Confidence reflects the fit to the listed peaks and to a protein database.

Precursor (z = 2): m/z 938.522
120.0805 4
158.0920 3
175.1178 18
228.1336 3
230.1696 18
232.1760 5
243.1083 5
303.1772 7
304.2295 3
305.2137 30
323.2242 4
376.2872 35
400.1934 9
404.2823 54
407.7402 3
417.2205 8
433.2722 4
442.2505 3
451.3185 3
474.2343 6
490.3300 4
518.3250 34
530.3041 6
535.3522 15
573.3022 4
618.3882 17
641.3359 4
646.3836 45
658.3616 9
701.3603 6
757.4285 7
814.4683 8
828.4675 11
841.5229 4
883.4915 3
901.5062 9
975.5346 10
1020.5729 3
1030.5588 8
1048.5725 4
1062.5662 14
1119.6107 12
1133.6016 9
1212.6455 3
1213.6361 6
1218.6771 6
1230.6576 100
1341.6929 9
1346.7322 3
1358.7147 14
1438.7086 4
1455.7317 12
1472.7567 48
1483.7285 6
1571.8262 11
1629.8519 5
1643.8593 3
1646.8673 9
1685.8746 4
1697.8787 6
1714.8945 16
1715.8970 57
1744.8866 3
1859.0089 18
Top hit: [+304.2071]-VNQPASFAVQLNGAR
Assignment confidence: 0.99
Chemical formula: C76[13C]7H135N23[15N]2O24
Monoisotopic mass: 1875.0287 Da
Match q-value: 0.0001
What each peak is:
120.0805 4 immonium F
158.0920 3 y1-17
175.1178 18 y1
228.1336 3 VQ internal
230.1696 18 ?
232.1760 5 ?
243.1083 5 NQ internal
303.1772 7 y3
304.2295 3 ?
305.2137 30 intact tag
323.2242 4 ?
376.2872 35 a1
400.1934 9 y4-17
404.2823 54 b1
407.7402 3 ?
417.2205 8 y4
433.2722 4 ?
442.2505 3 ?
451.3185 3 ?
474.2343 6 PASFA internal
490.3300 4 a2
518.3250 34 b2
530.3041 6 y5
535.3522 15 ?
573.3022 4 PASFAV internal
618.3882 17 a3
641.3359 4 y6-17
646.3836 45 b3
658.3616 9 y6
701.3603 6 ?
757.4285 7 y7
814.4683 8 b5
828.4675 11 y8
841.5229 4 ?
883.4915 3 b6-18
901.5062 9 b6
975.5346 10 y9
1020.5729 3 a7
1030.5588 8 b7-18
1048.5725 4 b7
1062.5662 14 y10
1119.6107 12 b8
1133.6016 9 y11
1212.6455 3 y12-18
1213.6361 6 y12-17
1218.6771 6 b9
1230.6576 100 y12
1341.6929 9 y13-17
1346.7322 3 b10
1358.7147 14 y13
1438.7086 4 ?
1455.7317 12 y14-17
1472.7567 48 y14
1483.7285 6 ?
1571.8262 11 ?
1629.8519 5 ?
1643.8593 3 ?
1646.8673 9 ?
1685.8746 4 ?
1697.8787 6 ?
1714.8945 16 ?
1715.8970 57 ?
1744.8866 3 ?
1859.0089 18 ?

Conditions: Taxon: Mus musculus. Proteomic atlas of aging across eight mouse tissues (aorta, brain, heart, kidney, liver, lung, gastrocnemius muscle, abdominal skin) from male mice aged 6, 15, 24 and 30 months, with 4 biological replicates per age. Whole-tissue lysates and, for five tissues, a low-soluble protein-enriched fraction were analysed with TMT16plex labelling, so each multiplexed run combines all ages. Recorded for this sample: strain: C57BL/6J; genotype: wild type; mixed in run: ages 6, 15, 24 and 30 months. Proteins were subjected to digestion with trypsin. Analysis was carried out on Orbitrap Fusion Lumos.